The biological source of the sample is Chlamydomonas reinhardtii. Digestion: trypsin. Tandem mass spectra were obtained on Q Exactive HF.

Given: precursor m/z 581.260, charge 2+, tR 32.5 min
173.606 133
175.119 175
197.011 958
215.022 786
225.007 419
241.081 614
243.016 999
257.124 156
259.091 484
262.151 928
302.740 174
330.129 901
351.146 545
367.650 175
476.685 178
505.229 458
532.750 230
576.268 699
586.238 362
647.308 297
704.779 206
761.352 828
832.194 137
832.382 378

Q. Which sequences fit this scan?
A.
- (ac)-SEAANAAGADSR: 0.99

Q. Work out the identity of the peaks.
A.
ion	m/z
y1	175.12
b2-H2O	241.08
internal-AAN	257.12
b2	259.09
y2	262.15
b3	330.13
y5	505.23
y6	576.27
b6	586.24
y7	647.31
y8	761.35
y9	832.38

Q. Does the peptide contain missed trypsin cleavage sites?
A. The peptide contains none.

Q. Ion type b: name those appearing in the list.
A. b2, b3 and b6.

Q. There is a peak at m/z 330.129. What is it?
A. Ion: b3. m/z: 330.129. Corresponds to the first 3 residues (SEA), charge 1+.